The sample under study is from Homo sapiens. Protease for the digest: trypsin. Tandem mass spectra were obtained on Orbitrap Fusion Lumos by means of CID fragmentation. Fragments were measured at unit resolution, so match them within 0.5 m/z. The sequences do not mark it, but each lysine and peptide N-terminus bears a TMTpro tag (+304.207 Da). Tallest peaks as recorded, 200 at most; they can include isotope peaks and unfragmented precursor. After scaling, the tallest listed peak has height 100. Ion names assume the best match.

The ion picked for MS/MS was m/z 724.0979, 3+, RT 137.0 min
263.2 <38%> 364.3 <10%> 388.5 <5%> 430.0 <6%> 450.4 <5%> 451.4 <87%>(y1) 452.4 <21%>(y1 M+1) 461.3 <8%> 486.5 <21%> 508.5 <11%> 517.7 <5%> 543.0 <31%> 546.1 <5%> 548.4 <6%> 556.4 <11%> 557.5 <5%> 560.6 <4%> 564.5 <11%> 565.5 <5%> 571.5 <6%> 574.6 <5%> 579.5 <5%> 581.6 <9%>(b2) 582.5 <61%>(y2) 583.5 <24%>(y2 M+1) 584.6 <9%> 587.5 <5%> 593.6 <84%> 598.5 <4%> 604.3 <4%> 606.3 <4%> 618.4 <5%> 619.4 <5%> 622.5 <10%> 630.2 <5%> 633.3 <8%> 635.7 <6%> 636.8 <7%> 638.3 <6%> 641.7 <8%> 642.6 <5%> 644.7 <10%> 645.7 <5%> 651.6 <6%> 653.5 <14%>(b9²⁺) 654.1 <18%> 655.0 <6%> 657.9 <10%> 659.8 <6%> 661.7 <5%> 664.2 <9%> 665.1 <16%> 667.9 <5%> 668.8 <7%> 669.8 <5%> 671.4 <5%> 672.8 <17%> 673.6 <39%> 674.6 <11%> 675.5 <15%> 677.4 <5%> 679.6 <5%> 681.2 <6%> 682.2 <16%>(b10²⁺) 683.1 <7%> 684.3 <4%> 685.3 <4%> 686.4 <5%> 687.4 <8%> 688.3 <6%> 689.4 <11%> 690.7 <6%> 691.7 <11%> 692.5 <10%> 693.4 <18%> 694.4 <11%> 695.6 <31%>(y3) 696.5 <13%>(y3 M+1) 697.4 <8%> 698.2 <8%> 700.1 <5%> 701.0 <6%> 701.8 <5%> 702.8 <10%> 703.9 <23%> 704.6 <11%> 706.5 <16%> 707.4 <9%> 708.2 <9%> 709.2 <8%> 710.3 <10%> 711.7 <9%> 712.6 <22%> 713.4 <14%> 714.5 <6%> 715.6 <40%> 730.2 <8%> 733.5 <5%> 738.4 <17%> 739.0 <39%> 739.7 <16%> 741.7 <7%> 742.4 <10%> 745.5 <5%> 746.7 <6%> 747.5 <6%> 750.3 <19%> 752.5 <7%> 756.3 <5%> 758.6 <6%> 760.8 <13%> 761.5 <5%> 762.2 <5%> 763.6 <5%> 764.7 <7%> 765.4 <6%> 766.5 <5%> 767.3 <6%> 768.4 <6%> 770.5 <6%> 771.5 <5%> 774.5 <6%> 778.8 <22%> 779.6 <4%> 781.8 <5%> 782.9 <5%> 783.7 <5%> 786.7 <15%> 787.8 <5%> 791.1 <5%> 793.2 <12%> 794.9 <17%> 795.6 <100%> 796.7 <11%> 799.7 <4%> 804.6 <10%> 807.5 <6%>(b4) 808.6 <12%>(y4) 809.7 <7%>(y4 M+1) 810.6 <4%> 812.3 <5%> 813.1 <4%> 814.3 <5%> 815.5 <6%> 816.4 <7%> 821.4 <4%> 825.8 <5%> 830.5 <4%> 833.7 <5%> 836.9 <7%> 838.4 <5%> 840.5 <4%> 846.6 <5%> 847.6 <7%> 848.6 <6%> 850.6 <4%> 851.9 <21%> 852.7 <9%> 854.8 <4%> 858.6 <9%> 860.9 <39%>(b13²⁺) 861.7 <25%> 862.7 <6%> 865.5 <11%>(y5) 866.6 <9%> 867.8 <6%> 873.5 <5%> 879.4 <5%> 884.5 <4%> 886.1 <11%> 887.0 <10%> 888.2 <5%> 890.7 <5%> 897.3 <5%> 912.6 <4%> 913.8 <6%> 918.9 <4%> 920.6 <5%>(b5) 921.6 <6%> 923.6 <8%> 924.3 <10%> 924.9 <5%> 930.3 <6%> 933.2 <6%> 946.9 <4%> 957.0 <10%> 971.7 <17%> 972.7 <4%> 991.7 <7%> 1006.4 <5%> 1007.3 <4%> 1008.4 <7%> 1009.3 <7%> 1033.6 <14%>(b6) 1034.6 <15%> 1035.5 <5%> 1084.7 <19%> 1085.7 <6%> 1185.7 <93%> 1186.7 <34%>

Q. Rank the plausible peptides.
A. YLPELLGNTGLLMK - 99%

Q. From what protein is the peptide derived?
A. HEAT repeat-containing protein 6 (HEATR6, Q6AI08), residues 157 to 170.